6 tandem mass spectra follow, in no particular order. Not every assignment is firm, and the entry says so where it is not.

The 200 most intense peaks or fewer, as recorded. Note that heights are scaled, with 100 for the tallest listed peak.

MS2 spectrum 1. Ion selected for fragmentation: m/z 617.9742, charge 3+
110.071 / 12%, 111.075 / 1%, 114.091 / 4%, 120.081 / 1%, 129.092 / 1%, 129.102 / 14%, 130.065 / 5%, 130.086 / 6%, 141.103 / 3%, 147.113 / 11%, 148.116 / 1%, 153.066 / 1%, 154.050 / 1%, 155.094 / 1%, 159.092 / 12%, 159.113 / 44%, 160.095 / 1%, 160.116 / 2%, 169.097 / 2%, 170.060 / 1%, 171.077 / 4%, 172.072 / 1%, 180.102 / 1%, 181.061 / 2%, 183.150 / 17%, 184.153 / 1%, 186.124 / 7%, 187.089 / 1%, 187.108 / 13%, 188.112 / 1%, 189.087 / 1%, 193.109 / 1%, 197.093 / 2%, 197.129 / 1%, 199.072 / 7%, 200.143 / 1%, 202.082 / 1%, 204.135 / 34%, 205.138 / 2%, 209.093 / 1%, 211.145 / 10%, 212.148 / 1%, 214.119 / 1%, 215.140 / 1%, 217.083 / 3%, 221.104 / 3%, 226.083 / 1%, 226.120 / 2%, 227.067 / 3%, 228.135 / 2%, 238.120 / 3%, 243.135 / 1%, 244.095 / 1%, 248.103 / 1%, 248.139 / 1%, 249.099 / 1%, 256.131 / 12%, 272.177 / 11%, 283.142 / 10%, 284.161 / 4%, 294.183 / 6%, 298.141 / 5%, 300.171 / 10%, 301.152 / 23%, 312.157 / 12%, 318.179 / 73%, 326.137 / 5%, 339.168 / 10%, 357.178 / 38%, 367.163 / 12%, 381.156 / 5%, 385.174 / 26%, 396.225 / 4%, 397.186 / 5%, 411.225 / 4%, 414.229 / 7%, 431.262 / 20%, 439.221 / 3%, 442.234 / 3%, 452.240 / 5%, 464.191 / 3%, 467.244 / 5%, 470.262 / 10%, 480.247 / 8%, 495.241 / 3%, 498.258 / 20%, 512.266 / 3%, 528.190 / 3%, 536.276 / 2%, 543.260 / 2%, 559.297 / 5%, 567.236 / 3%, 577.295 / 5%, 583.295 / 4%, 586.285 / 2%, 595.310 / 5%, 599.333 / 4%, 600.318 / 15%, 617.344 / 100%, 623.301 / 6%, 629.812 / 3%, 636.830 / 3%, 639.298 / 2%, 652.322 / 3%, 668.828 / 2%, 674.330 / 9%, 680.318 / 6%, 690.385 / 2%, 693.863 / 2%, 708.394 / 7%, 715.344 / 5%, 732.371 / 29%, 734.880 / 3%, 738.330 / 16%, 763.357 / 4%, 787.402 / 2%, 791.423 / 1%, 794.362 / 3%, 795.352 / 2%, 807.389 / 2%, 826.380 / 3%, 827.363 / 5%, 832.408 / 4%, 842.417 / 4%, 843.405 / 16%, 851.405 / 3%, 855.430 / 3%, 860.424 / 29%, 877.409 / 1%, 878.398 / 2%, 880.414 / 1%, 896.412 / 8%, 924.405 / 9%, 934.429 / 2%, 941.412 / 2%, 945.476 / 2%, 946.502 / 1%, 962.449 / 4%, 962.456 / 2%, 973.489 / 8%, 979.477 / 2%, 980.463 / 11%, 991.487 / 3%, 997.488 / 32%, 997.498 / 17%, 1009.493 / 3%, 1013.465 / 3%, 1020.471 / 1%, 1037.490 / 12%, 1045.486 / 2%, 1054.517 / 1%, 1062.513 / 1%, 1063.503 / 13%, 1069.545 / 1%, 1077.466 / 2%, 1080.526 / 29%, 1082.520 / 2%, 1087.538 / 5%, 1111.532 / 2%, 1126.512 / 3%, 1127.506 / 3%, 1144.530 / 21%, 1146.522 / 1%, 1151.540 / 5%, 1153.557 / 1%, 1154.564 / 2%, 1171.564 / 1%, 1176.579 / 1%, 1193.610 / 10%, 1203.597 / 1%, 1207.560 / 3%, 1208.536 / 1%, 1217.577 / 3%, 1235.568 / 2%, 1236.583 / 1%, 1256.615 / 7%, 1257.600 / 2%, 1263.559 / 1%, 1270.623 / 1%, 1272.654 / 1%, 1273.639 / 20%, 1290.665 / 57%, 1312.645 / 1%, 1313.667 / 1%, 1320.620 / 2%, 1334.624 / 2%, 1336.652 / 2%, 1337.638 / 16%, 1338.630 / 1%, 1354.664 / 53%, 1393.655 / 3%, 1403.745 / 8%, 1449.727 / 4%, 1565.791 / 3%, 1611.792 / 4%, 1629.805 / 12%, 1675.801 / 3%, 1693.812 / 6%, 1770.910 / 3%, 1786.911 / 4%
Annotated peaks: 147.11 (y1 +K), 204.14 (y2 +G), 318.18 (y3 +N), 431.26 (y4 +L), 732.37 (y6 +DW), 860.42 (y7 +Q), 997.49 (y8 +H), 1144.53 (y9 +M[Oxidation]), 1257.60 (y10 +I), 1354.66 (y11 +P), 187.11 (b2 +SV), 256.13 (b3 +S[Dehydrated]), 385.17 (b4 +E), 498.26 (b5 +L), 595.31 (b6 +P), 708.39 (b7 +I), 855.43 (b8 +M[Oxidation]), 1235.57 (b11 +HQD), 129.10 (y1-H2O), 130.09 (y1-NH3), 186.12 (y2-H2O), 301.15 (y3-NH3), 600.32 (y5-NH3), 715.34 (y6-NH3), 842.42 (y7-H2O), 843.41 (y7-NH3), 979.48 (y8-H2O), 980.46 (y8-NH3), 1080.53 (y9-CH4SO), 1126.51 (y9-H2O), 1127.51 (y9-NH3), 1193.61 (y10-CH4SO), 1290.67 (y11-CH4SO), 1336.65 (y11-H2O), 1337.64 (y11-NH3), 668.83 (y11-H2O++), 1403.75 (y12-CH4SO), 1449.73 (y12-H2O), 169.10 (b2-H2O), 238.12 (b3-H2O), 367.16 (b4-H2O), 480.25 (b5-H2O), 577.30 (b6-H2O), 690.39 (b7-H2O), 159.11 (a2), 228.14 (a3), 357.18 (a4), 470.26 (a5), 171.08 (S[Dehydrated]E-CO internal), 172.07 (NG internal), 181.06 (S[Dehydrated]E-H2O internal), 183.15 (LP-CO internal), 199.07 (S[Dehydrated]E internal), 211.15 (LP internal), 215.14 (EL-CO internal), 243.14 (EL internal), 244.10 (QD internal), 272.18 (WL-CO internal), 298.14 (VS[Dehydrated]E internal), 300.17 (WL internal), 312.16 (S[Dehydrated]EL internal), 381.16 (HQD internal), 411.23 (VS[Dehydrated]EL internal), 495.24 (PIM[Oxidation]H internal), 528.19 (M[Oxidation]HQD internal), 543.26 (QDWL internal), 567.24 (HQDW internal), 623.30 (PIM[Oxidation]HQ internal), 738.33 (PIM[Oxidation]HQD internal), 110.07 (immonium H), 159.09 (immonium W), 111.08 (immonium H iso1), 148.12 (y1 iso1), 160.10 (immonium W iso1), 160.12 (a2 iso1), 184.15 (LP-CO internal iso1), 188.11 (b2 iso1), 205.14 (y2 iso1), 212.15 (LP internal iso1), 1338.63 (y11-NH3 iso1)
Call: SVS[Dehydrated]ELPIM[Oxidation]HQDWLNGK [toss-up]; else SVSE[Dehydrated]LPIM[Oxidation]HQDWLNGK [long shot]

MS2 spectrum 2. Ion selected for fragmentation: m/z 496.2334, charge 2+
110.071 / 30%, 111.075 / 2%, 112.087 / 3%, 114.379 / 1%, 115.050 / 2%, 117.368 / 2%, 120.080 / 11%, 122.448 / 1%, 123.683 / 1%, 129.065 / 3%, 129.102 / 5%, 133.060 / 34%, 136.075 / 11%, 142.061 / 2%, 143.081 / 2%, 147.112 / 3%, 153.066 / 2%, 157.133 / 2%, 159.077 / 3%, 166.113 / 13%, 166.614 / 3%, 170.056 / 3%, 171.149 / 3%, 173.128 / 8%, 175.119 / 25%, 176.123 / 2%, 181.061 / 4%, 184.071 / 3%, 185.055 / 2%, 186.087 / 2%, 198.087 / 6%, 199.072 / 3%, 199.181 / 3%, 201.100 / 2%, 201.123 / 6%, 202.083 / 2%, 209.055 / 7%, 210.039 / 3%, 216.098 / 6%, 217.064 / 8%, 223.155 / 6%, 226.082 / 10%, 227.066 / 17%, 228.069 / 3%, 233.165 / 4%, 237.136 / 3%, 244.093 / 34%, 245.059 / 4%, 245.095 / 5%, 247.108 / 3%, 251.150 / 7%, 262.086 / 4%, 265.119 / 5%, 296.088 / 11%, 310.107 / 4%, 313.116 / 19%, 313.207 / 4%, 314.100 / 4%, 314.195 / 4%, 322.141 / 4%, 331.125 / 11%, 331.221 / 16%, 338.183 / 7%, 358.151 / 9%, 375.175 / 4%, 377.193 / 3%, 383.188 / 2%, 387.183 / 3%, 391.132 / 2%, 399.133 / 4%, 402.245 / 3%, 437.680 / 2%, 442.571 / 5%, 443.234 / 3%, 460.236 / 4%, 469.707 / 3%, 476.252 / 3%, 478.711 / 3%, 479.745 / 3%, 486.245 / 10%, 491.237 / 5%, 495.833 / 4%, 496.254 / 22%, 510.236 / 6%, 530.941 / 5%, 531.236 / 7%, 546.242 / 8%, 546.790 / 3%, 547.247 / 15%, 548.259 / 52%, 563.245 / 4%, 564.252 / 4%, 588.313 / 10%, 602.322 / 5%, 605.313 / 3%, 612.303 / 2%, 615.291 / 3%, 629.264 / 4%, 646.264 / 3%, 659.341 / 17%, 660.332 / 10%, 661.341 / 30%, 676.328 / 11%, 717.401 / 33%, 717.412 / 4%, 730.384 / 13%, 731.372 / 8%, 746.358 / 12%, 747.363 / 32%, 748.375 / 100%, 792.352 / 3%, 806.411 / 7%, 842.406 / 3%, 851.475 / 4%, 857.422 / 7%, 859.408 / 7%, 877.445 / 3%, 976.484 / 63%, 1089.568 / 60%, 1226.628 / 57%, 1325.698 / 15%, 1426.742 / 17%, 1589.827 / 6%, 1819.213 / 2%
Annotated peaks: 175.12 (y1 +R), 377.19 (y2 +W[Oxidation]), 491.24 (y3 +N), 548.26 (y4 +G), 661.34 (y5 +L), 748.38 (y6 +S), 244.09 (b2 +DQ), 331.13 (b3 +S), 531.24 (y4-NH3), 859.41 (y7-NH3), 226.08 (b2-H2O), 227.07 (b2-NH3), 313.12 (b3-H2O), 314.10 (b3-NH3), 216.10 (a2), 112.09 (immonium R-NH3), 176.12 (y1 iso1), 228.07 (b2-NH3 iso1), 245.10 (b2 iso1)
Call: DQSLGNW[Oxidation]R [very likely]

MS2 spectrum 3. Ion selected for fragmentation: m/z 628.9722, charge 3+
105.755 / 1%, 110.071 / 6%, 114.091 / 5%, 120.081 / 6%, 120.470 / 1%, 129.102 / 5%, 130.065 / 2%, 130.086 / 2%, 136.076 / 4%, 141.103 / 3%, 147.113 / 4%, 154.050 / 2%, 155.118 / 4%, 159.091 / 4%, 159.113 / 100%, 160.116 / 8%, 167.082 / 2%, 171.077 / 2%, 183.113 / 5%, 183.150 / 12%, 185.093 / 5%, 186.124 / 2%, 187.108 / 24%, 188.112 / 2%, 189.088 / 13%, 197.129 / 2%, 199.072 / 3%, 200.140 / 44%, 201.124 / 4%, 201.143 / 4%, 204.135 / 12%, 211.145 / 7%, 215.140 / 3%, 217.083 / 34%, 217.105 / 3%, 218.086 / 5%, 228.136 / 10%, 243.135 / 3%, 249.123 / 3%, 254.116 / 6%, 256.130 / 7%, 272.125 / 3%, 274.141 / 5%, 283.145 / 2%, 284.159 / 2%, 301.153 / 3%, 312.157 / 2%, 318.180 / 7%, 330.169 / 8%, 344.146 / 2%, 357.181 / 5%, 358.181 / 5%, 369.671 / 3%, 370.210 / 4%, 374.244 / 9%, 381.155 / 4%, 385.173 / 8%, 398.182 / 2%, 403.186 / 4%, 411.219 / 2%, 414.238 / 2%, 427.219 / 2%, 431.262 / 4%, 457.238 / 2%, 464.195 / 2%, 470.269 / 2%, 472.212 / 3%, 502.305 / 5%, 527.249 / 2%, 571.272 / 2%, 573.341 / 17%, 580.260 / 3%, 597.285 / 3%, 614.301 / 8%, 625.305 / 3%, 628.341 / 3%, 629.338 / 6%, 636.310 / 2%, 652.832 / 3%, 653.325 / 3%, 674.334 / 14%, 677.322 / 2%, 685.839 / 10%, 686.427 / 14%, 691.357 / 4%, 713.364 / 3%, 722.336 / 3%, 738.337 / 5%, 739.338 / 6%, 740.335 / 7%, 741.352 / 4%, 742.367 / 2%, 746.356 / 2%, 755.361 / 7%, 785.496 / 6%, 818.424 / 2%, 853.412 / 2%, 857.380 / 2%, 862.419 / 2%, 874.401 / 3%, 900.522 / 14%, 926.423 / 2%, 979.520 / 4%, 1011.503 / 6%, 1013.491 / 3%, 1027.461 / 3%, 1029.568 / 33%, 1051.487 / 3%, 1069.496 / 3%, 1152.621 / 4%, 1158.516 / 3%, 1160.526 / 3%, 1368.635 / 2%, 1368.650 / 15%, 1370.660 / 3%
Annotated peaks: 147.11 (y1 +K), 204.14 (y2 +G), 374.24 (y4 +LG), 674.33 (y7 +EGN), 652.83 (y13++), 580.26 (b4), 738.34 (b6 +GT), 926.42 (b8 +TS), 129.10 (y1-H2O), 130.09 (y1-NH3), 186.12 (y2-H2O), 187.11 (y2-NH3), 597.29 (b10-NH3++), 120.08 (immonium F), 159.09 (immonium W), 188.11 (y2-NH3 iso1), 739.34 (b6 iso1)
Call: FWVM[Oxidation]GTTSQREGNLGGK via the M+1 peak [toss-up]

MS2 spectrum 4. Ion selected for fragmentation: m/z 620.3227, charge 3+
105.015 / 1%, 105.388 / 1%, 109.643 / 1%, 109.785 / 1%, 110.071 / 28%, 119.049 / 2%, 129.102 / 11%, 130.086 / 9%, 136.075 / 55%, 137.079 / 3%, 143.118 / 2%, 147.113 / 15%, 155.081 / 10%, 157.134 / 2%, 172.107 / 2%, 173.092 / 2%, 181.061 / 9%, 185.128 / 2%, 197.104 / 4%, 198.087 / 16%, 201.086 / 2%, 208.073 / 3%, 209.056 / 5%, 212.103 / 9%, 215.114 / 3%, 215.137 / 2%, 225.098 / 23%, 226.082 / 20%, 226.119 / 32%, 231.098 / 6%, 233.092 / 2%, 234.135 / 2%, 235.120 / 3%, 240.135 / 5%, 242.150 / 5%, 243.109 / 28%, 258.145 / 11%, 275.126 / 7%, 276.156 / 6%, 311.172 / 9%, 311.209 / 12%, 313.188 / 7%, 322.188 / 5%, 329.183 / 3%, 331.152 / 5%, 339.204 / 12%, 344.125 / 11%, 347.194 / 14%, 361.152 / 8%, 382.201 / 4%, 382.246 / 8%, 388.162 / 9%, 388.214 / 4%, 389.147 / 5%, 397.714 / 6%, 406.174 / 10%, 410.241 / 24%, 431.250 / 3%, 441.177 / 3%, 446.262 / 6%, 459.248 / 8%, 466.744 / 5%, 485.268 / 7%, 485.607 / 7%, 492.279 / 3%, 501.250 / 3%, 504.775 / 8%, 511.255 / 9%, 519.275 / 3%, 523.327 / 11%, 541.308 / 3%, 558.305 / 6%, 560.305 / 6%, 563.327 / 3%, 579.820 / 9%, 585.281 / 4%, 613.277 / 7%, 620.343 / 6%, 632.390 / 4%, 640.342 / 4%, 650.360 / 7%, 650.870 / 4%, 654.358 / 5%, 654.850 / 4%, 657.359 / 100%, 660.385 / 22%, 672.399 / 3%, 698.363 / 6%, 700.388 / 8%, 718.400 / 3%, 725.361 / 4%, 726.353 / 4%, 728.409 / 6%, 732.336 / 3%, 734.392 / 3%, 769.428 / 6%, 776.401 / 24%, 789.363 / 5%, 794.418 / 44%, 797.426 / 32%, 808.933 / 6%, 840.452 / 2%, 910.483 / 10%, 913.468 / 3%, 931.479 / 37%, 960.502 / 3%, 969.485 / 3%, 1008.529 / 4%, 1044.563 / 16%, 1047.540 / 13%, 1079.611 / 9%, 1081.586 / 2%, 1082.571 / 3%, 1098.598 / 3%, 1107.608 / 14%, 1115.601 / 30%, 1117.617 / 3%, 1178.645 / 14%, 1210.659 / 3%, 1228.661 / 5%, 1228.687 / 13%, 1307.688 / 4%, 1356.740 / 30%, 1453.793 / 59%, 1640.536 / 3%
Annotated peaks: 147.11 (y1 +K), 276.16 (y2 +E), 347.19 (y3 +A), 446.26 (y4 +V), 560.31 (y5 +N), 657.36 (y6 +P), 329.18 (y6++), 794.42 (y7 +H), 397.71 (y7++), 931.48 (y8 +H), 1044.56 (y9 +I), 1115.60 (y10 +A), 558.31 (y10++), 1228.69 (y11 +I), 650.36 (y12++ +A), 1356.74 (y13 +G), 1453.79 (y14 +P), 485.27 (y14+++), 808.93 (y15++ +Y), 243.11 (b2 +QN), 406.17 (b3 +Y), 129.10 (y1-H2O), 130.09 (y1-NH3), 258.15 (y2-H2O), 776.40 (y7-H2O), 913.47 (y8-H2O), 718.40 (y14-H2O++), 225.10 (b2-H2O), 226.08 (b2-NH3), 388.16 (b3-H2O), 389.15 (b3-NH3), 613.28 (b6-H2O), 726.35 (b7-H2O), 910.48 (b9-H2O), 1047.54 (b10-H2O), 215.11 (a2), 155.08 (PG internal), 157.13 (AI-CO internal), 173.09 (AE-CO internal), 185.13 (AI internal), 201.09 (AE internal), 212.10 (PN internal), 226.12 (PGA internal), 235.12 (HP internal), 242.15 (GAI internal), 275.13 (HH internal), 311.17 (PNV internal), 313.19 (GAIA internal), 322.19 (AIH internal), 339.20 (PGAI internal), 410.24 (PGAIA internal), 459.25 (AIHH internal), 511.26 (PNVAE internal), 523.33 (PGAIAI internal), 110.07 (immonium H), 136.08 (immonium Y), 137.08 (immonium Y iso1), 485.61 (y14+++ iso1)
Call: QNYPGAIAIHHPNVAEK [near certain]

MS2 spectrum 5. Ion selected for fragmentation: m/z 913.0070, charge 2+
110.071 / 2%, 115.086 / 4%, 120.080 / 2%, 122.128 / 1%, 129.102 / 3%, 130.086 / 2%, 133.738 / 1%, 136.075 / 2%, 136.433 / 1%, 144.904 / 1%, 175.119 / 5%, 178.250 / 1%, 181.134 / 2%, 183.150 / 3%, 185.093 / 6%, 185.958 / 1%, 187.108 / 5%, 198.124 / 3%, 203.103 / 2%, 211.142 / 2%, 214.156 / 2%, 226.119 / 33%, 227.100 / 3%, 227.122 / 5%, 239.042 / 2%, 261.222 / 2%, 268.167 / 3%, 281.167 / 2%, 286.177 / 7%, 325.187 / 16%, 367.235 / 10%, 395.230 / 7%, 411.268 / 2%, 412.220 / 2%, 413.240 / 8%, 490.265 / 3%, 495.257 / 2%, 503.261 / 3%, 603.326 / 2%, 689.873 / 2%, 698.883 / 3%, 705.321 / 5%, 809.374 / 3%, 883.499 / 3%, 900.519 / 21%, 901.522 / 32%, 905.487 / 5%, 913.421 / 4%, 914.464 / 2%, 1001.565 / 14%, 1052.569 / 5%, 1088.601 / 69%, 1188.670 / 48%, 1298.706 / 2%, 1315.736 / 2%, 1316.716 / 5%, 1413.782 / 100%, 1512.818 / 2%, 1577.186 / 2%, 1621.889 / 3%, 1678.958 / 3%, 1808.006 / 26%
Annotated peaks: 1001.57 (y9), 226.12 (b2 +PQ), 325.19 (b3 +V), 412.22 (b4 +S), 1052.57 (b10), 1621.89 (b15), 129.10 (y1-H2O), 130.09 (y1-NH3), 187.11 (y2-NH3), 495.26 (b5-H2O), 198.12 (a2), 413.24 (TPTL internal), 227.12 (b2 iso1)
Call: PQVSTPTLVEVSRNLGK [toss-up]

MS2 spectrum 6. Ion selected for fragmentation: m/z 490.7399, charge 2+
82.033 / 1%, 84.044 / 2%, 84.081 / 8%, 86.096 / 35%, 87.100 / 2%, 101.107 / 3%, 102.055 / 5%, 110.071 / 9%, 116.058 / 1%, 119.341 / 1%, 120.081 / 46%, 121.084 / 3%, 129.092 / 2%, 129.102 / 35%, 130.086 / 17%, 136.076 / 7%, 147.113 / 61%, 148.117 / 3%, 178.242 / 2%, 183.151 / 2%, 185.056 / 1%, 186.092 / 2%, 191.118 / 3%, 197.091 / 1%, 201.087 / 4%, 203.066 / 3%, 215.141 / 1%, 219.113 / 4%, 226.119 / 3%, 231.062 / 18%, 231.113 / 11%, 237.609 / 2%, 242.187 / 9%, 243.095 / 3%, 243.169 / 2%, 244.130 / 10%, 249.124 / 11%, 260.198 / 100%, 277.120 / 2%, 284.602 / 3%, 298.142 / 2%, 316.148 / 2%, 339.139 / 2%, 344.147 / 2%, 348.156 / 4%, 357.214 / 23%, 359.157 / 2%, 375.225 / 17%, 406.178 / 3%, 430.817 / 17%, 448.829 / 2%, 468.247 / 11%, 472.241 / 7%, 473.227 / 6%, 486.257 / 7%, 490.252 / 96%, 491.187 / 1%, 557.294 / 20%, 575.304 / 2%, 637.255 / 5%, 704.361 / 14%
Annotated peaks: no assignments
Call: not identified

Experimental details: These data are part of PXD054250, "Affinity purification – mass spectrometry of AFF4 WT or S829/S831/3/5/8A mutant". Taxon: Homo sapiens. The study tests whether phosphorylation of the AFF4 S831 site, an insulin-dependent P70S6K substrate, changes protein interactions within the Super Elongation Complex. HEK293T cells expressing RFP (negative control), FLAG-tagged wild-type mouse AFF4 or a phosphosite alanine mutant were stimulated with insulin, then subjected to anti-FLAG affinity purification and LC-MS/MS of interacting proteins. The peptides come from proteins digested with trypsin. Tandem mass spectra were obtained on Orbitrap Fusion Lumos. The software merged each recognised isotope cluster into one peak at charge 1.